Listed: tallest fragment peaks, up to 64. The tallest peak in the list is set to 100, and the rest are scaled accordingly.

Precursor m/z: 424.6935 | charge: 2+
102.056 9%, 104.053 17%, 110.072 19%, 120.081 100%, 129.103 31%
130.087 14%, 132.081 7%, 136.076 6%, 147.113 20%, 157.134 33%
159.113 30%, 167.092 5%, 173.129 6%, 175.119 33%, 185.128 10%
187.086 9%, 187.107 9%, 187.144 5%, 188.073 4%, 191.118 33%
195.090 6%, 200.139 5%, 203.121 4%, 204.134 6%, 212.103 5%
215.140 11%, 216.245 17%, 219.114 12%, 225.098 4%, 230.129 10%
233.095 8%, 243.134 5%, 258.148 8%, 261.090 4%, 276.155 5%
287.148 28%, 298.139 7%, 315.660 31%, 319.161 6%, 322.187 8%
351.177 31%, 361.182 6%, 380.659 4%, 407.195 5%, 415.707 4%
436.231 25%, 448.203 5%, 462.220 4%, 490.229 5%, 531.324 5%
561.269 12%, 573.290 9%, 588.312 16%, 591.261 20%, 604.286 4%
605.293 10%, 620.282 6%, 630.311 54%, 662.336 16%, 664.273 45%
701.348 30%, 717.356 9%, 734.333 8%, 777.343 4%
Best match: AWEDAEK, good
Elemental formula: C37H53N9O14; Calculated monoisotopic mass: 847.3712 Da; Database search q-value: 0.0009; Source protein: Neurocan core protein (NCAN, O14594); Position in protein: 1108-1114; Organism: Homo sapiens
Explained peaks:
102.056 9% (immonium E), 104.053 17% (unknown), 110.072 19% (unknown), 120.081 100% (unknown), 129.103 31% (y_1-H2O)
130.087 14% (y_1-NH3), 132.081 7% (unknown), 136.076 6% (unknown), 147.113 20% (y_1), 157.134 33% (unknown)
159.113 30% (unknown), 167.092 5% (unknown), 173.129 6% (unknown), 175.119 33% (unknown), 185.128 10% (unknown)
187.086 9% (unknown), 187.107 9% (unknown), 187.144 5% (unknown), 188.073 4% (unknown), 191.118 33% (unknown)
195.090 6% (unknown), 200.139 5% (unknown), 203.121 4% (unknown), 204.134 6% (unknown), 212.103 5% (unknown)
215.140 11% (unknown), 216.245 17% (unknown), 219.114 12% (unknown), 225.098 4% (unknown), 230.129 10% (a_2)
233.095 8% (unknown), 243.134 5% (unknown), 258.148 8% (y_2-H2O), 261.090 4% (unknown), 276.155 5% (y_2)
287.148 28% (unknown), 298.139 7% (unknown), 315.660 31% (unknown), 319.161 6% (unknown), 322.187 8% (unknown)
351.177 31% (unknown), 361.182 6% (unknown), 380.659 4% (y_6-NH3++), 407.195 5% (unknown), 415.707 4% (unknown)
436.231 25% (unknown), 448.203 5% (unknown), 462.220 4% (y_4), 490.229 5% (unknown), 531.324 5% (unknown)
561.269 12% (unknown), 573.290 9% (unknown), 588.312 16% (unknown), 591.261 20% (y_5), 604.286 4% (unknown)
605.293 10% (unknown), 620.282 6% (unknown), 630.311 54% (unknown), 662.336 16% (unknown), 664.273 45% (unknown)
701.348 30% (unknown), 717.356 9% (unknown), 734.333 8% (unknown), 777.343 4% (y_6)
Probable co-eluting peptide: FAGHNFR [z=2] - y_1 at 175.119, b_2 at 219.114, y_2 at 322.187, y_3 at 436.231, y_4 at 573.290, y_5 at 630.311, y_6 at 701.348

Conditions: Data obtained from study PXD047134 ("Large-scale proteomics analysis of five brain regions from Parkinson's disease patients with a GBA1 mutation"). The sample was sourced from Homo sapiens. Recorded for this sample: material: brain tissue; clinical group: idiopathic Parkinson's disease. Proteolysis: trypsin. Fragmentation: HCD; instrument: Q Exactive HF.